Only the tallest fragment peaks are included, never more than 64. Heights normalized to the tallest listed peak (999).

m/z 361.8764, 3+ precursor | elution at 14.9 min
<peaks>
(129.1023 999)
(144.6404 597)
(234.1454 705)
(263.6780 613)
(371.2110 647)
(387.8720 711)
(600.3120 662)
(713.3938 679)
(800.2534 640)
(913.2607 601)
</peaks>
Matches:
* KLEITQHSK - 50%
* KIEITQHSK - 50%
These differ only by I and L, which have the same mass.
Fragment assignments under the best match: y2 (234.1454) | y3 (371.2110) | y5 (600.3120) | y6 (713.3938) | y1-H2O (129.1023)

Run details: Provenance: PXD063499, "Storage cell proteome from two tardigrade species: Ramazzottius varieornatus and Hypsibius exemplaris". The study's record names Ramazzottius varieornatus and Hypsibius exemplaris. Sample conditions: material: storage cells; treatment: starved 48 h. Protease: trypsin. Precursors were fragmented using HCD; instrument: Orbitrap Exploris 480.